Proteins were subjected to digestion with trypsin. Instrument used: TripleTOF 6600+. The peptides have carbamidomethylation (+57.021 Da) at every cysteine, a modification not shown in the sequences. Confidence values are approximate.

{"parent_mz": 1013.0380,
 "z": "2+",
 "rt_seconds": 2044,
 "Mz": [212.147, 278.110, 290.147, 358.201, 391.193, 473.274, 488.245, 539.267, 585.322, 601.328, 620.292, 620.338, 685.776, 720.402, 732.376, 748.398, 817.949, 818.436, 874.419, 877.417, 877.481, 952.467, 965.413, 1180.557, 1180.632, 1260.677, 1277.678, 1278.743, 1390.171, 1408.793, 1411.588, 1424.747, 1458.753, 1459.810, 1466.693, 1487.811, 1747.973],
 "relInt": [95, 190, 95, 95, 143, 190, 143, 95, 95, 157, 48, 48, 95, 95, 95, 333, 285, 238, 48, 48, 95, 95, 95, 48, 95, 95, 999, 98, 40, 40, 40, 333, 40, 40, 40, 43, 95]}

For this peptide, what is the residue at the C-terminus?
Lysine, K.

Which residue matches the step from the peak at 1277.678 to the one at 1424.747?
It works out to 147.069, which fits phenylalanine (F) (residue mass 147.068).

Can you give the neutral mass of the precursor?
The expression (m/z − 1.00728) × 2 evaluates to 2024.061 Da.

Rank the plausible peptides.
1) YNLPLFPTTTIGSFPQTK - 99%

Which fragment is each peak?
y4 (473.274), y5 (620.338), y8 (877.481), y11 (1180.632), y12 (1277.678), y13 (1424.747), y15^2 (817.949), y16 (1747.973), b2 (278.110), b3 (391.193), b4 (488.245), b5 (601.328), b6 (748.398)

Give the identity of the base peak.
The peak at m/z 1277.678 belongs to y12, i.e. the last 12 residues (PTTTIGSFPQTK), charge 1+.

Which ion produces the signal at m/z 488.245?
It is b4 at m/z 488.245: the first 4 residues (YNLP), charge 1+.

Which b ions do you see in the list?
b2, b3, b4, b5 and b6.